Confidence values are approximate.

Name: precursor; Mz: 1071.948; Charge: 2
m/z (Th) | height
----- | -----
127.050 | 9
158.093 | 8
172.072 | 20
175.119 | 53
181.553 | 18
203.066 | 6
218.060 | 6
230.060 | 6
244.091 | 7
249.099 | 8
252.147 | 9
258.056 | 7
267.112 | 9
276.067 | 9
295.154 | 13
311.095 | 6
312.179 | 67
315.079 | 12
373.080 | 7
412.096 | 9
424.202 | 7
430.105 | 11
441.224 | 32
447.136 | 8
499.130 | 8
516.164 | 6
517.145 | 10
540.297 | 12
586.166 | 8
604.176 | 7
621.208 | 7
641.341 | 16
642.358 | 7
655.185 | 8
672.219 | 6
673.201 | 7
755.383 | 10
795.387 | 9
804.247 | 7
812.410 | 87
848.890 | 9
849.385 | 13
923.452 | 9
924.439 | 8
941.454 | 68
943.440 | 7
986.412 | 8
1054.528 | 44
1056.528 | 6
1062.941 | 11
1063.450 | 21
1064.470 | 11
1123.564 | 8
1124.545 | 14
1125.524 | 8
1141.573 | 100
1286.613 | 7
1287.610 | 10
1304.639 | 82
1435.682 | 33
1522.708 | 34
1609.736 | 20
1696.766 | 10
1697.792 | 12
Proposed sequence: GNCGDSSSMYSLEGNTVEHR - 0.99
Modifications: none | Molecular formula: C84H131N27O35S2 | Monoisotopic mass: 2141.8742 Da | Matched intensity: 85% | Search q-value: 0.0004 | From protein: Mucin-5AC (MUC5AC, P98088) | Measured neutral mass: 2141.881 Da
Annotated peaks: y10 at 1141.573, y7 at 812.410, y11 at 1304.639, y8 at 941.454, y2 at 312.179, y1 at 175.119, y9 at 1054.528, y13 at 1522.708, y12 at 1435.682, y3 at 441.224, precursor-NH3++ at 1063.450, b2 at 172.072, y14 at 1609.736, y5 at 641.341, y10-NH3 at 1124.545, y2-NH3 at 295.154, y15++ isotope at 849.385, y4 at 540.297, b4-NH3 at 315.079, precursor-H2O++ at 1062.941, b5-NH3 at 430.105, y15 at 1696.766, y6 at 755.383, b6-NH3 at 517.145, y11-NH3 at 1287.610, EH internal at 267.112, y15++ at 848.890, y8-H2O at 923.452, CGD internal at 276.067, y7-NH3 at 795.387, y1-NH3 at 158.093, EH-H2O internal at 249.099, y8-NH3 at 924.439, y10-H2O at 1123.564, y18++ at 986.412, b5 at 447.136, b7-NH3 at 604.176, b3-NH3 at 258.056, y11-H2O at 1286.613, b7 at 621.208, y3-NH3 at 424.202, b6-H2O at 516.164, NC internal at 218.060, DS internal at 203.066

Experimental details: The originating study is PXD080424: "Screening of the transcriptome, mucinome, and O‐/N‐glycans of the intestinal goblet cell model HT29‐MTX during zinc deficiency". The sample was sourced from Homo sapiens. Peptides were generated by digestion with trypsin. The instrument was Orbitrap Eclipse, and the fragmentation method was HCD.